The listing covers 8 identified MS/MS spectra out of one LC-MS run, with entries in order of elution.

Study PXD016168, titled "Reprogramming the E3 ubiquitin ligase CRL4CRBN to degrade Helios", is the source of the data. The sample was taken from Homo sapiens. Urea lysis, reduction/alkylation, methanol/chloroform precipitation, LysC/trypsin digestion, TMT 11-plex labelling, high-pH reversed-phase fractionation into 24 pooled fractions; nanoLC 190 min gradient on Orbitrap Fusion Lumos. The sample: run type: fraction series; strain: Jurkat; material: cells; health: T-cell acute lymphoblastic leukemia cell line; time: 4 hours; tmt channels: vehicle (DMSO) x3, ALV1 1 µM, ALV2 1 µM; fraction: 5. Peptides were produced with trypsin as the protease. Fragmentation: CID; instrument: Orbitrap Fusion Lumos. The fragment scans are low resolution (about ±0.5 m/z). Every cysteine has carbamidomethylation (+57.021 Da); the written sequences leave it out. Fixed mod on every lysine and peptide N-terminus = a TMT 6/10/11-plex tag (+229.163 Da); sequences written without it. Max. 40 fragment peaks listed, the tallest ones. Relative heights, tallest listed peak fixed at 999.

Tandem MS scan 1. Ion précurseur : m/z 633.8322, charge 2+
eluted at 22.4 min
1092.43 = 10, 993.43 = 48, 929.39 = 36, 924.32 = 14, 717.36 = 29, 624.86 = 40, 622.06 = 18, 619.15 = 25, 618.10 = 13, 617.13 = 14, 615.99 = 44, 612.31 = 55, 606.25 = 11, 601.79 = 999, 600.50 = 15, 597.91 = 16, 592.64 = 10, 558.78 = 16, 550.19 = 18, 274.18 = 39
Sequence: LSTGEM(+15.99)EVR (good)
Calculated mass: 1265.6488 Da
Error: +0.8 ppm
Protein match: Zinc fingers and homeoboxes protein 3 (ZHX3, Q9H4I2)
Protein positions: 218-226
Species: Homo sapiens
Observed mass: 1265.650 Da
Order taken from the database: L1-E5, M6-E7, V8-R9
Fragment annotation: 993.43 -> b7, 624.86 -> p-H2O++, 274.18 -> y2, 717.36 -> b5

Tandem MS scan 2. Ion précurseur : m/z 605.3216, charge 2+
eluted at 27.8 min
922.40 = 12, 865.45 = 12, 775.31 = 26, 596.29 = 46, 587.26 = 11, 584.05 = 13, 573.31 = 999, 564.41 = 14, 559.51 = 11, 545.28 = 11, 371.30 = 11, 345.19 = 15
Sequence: DISTEM(+15.99)IR (good)
Calculated mass: 1208.6274 Da
Error: +1.0 ppm
Protein match: Disks large-associated protein 5 (DLGAP5, Q15398)
Protein positions: 13-20
Species: Homo sapiens
Observed mass: 1208.629 Da
Order taken from the database: I2-S3, T4-E5, I7-R8
Fragment annotation: 596.29 -> p-H2O++, 775.31 -> b5, 345.19 -> b1, 922.40 -> b6, 545.28 -> b3

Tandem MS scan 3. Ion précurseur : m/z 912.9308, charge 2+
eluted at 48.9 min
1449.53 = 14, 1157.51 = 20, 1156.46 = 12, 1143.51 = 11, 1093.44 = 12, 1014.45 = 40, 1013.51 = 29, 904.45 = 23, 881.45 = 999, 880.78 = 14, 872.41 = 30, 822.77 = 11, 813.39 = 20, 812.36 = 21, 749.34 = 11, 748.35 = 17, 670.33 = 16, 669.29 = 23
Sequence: FYEGTADEM(+15.99)CK (good)
Calculated mass: 1823.8476 Da
Error: -0.3 ppm
Protein match: Hydroxyacylglutathione hydrolase, mitochondrial (HAGH, Q16775)
Protein positions: 192-202
Species: Homo sapiens
Observed mass: 1823.847 Da
Order taken from the database: F1-E3, G4-D7, E8-C10
Fragment annotation: 1013.51 -> b7, 669.29 -> b3, 812.36 -> y4, 1449.53 -> b10

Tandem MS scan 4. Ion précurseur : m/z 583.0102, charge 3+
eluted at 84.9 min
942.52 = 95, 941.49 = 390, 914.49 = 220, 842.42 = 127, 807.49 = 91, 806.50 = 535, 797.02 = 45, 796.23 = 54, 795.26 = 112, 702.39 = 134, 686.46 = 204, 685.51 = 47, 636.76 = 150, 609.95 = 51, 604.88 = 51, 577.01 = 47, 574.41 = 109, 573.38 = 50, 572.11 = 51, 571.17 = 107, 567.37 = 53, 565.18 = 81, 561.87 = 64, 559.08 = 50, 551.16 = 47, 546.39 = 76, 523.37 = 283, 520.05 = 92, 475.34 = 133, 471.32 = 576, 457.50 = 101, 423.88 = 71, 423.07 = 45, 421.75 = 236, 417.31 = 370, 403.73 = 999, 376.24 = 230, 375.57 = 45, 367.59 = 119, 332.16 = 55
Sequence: LQDQQVPYAVK (firm)
Calculated mass: 1746.0082 Da
Error: +0.3 ppm
Protein match: Chitinase-3-like protein 2 (CHI3L2, Q15782)
Protein positions: 319-329
Species: Homo sapiens
Observed mass: 1746.009 Da
Order taken from the database: L1-Q5
Fragment annotation: 403.73 -> y5++, 471.32 -> b2 or b6++, 806.50 -> y5, 941.49 -> b6, 421.75 -> b5++, 376.24 -> y1, 686.46 -> b10++, 636.76 -> b9++, 475.34 -> y2, 842.42 -> b5, 942.52 -> b6 M+1, 520.05 -> b7++, 807.49 -> y5 M+1, 546.39 -> y3, 577.01 -> p-H2O+++

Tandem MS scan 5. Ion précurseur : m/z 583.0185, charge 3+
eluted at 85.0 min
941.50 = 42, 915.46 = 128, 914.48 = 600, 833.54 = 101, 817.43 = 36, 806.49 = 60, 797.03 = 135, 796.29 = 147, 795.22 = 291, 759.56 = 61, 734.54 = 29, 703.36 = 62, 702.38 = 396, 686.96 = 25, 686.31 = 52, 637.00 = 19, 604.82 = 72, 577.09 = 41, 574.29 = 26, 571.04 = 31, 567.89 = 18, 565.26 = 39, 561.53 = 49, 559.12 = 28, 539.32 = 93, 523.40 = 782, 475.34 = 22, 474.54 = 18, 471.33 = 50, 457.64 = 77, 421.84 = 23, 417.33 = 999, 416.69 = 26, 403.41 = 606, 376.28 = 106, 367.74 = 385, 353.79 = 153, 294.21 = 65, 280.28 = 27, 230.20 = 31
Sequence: KFVPDYYK (firm)
Calculated mass: 1746.0325 Da
Error: +0.7 ppm
Observed mass: 1746.034 Da
Order taken from the database: none
Fragment annotation: 417.33 -> b3++, 523.40 -> b5++, 914.48 -> y5, 702.38 -> y3, 367.74 -> b2++, 915.46 -> y5 M+1, 376.28 -> y1, 833.54 -> b3, 539.32 -> y2, 457.64 -> y5++, 604.82 -> b6++, 294.21 -> b1++, 703.36 -> y3 M+1, 686.31 -> b7++, 817.43 -> y4, 734.54 -> b2

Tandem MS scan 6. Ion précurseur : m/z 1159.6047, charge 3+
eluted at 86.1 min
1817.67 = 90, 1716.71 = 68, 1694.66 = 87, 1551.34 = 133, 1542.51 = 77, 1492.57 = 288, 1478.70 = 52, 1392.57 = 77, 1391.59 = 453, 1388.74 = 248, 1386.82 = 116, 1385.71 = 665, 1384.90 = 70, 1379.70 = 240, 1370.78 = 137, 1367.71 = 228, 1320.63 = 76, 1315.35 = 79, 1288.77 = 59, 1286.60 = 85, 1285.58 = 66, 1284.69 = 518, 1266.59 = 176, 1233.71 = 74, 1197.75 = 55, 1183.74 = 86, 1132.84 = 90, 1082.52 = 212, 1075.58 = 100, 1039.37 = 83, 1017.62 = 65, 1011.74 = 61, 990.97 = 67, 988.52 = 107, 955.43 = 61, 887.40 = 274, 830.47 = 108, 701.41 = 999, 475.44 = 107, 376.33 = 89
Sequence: EPAAAVAATATTTPATATTASASASSTGEPEVK (firm)
Calculated mass: 3475.7935 Da
Error: -0.4 ppm
Protein match: Forkhead box protein K1 (FOXK1, P85037)
Protein positions: 671-703
Species: Homo sapiens
Observed mass: 3475.792 Da
Order taken from the database: E1-T9, P14-A20, S23-S25, P30-E31
Fragment annotation: 701.41 -> y4, 1385.71 -> b13, 1284.69 -> b12, 1391.59 -> y12, 1492.57 -> b31-H2O++, 887.40 -> y6, 1388.74 -> b29++, 1379.70 -> b29-H2O++, 1367.71 -> b13-H2O, 1082.52 -> b10, 1266.59 -> b12-H2O, 1386.82 -> b13 M+1, 830.47 -> y5, 988.52 -> y7, 475.44 -> y2, 1075.58 -> y8, 376.33 -> y1, 1183.74 -> b11, 1286.60 -> b27-H2O++, 1315.35 -> b28-H2O++, 1542.51 -> b32-H2O++, 1392.57 -> y12 M+1, 1320.63 -> y11, 990.97 -> b20-H2O++, 1285.58 -> b12 M+1, 955.43 -> b19-H2O++, 1011.74 -> b9, 1478.70 -> y13

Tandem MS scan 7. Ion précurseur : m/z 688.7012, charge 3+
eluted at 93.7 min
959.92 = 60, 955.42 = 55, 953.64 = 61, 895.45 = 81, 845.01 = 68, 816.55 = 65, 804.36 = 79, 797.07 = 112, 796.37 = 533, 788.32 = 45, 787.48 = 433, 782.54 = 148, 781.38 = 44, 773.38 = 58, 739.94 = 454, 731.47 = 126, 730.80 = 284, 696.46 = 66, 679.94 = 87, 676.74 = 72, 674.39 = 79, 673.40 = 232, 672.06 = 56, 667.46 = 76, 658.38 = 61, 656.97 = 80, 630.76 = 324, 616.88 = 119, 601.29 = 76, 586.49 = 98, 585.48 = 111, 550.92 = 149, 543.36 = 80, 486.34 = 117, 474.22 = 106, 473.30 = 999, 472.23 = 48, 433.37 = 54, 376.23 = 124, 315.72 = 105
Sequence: REDVLEECMSLPK (firm)
Calculated mass: 2063.0797 Da
Error: +1.0 ppm
Protein match: mRNA export factor GLE1 (GLE1, Q53GS7)
Protein positions: 32-44
Species: Homo sapiens
Observed mass: 2063.082 Da
Order taken from the database: R1-D3, V4-E6
Fragment annotation: 473.30 -> y2, 796.37 -> b11++, 739.94 -> b10++, 787.48 -> b11-H2O++ or y5-NH3, 630.76 -> b8++, 730.80 -> b10-H2O++, 673.40 -> y4, 550.92 -> b7++, 376.23 -> y1, 486.34 -> b6++, 474.22 -> y2 M+1, 315.72 -> b3++, 804.36 -> y5, 674.39 -> y4 M+1, 845.01 -> b12++, 696.46 -> b9++

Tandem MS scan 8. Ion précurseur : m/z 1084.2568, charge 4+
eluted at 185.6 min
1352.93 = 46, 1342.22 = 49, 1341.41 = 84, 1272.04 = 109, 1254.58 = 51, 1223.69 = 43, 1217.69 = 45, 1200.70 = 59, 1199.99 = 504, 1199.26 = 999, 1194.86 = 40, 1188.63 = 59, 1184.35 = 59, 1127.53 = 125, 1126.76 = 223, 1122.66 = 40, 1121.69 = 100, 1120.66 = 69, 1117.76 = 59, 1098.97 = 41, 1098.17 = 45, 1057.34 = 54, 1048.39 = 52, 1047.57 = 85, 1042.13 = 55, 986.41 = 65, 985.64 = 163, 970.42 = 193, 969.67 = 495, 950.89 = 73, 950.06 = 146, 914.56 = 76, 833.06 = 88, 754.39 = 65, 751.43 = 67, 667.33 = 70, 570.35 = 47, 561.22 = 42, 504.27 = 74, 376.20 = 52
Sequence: TFDESDFDDEAYYAALGTRPPINM(+15.99)EELDESYQK (good)
Calculated mass: 4332.9938 Da
Error: +1.0 ppm
Protein match: Lymphokine-activated killer T-cell-originated protein kinase (PBK, Q96KB5)
Protein positions: 260-292
Species: Homo sapiens
Observed mass: 4332.998 Da
Order taken from the database: T1-Y12, Y13-A14, P20-I22, N23-E29
Fragment annotation: 1199.26 -> b19++, 969.67 -> y14++, 1126.76 -> y17++, 985.64 -> b15++, 950.06 -> b14++, 833.06 -> b12++, 1047.57 -> y15++, 504.27 -> y2, 667.33 -> y3, 754.39 -> y4, 1042.13 -> b16++, 376.20 -> y1, 1352.93 -> b22++, 1098.17 -> y16++